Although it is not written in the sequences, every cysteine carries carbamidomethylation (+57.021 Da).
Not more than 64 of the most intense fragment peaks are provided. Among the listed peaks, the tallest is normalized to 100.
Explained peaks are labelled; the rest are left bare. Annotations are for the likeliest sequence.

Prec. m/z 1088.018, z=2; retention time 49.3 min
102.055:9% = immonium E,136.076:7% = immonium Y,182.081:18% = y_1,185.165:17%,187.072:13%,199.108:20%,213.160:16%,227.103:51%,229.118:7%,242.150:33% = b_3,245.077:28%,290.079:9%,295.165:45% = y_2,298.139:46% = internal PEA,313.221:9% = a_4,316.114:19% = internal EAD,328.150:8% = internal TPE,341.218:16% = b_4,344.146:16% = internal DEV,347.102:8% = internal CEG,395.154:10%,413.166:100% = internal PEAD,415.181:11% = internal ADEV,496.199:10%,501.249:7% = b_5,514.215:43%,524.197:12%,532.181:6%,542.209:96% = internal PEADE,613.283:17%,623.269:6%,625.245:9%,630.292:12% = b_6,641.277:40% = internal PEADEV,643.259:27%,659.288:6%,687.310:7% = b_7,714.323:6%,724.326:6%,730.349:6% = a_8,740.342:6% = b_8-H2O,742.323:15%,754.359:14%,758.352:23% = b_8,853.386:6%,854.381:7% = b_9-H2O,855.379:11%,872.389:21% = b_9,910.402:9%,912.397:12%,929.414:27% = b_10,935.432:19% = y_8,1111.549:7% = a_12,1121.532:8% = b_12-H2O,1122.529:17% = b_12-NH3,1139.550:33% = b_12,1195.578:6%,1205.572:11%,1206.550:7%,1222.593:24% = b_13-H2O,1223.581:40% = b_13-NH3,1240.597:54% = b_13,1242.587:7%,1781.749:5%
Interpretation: AGIVCEGANGPITPEADEVLY - firm, 99%
Mods: only the fixed ones | Chemical formula: C94H147N23O34S | Calculated mass: 2174.0202 Da | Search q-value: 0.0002 | Termini: one end was not made by the enzyme

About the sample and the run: For digestion, trypsin was used. MS/MS on Q Exactive HF, fragmentation by HCD.